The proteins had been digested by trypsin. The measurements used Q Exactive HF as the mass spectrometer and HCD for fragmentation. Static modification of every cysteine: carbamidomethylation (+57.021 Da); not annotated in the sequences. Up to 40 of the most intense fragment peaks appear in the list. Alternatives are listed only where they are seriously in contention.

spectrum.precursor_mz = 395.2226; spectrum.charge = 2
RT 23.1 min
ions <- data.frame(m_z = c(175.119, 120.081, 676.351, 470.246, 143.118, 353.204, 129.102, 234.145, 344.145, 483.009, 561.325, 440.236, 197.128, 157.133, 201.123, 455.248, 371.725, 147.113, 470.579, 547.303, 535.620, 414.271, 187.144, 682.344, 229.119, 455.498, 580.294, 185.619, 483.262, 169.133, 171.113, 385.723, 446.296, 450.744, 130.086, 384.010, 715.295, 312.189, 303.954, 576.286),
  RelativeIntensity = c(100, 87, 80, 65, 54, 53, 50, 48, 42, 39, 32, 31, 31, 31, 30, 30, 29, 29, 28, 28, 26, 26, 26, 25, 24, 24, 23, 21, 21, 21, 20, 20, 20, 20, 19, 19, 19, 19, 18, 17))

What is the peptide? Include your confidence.
LDDLVSK [confident]

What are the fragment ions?
y6 676.351, y1-H2O 129.102, y2 234.145, b3 344.145, y5 561.325, a2 201.123, y1 147.113, b2 229.119, y4 446.296, y1-NH3 130.086

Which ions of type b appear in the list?
b2 and b3.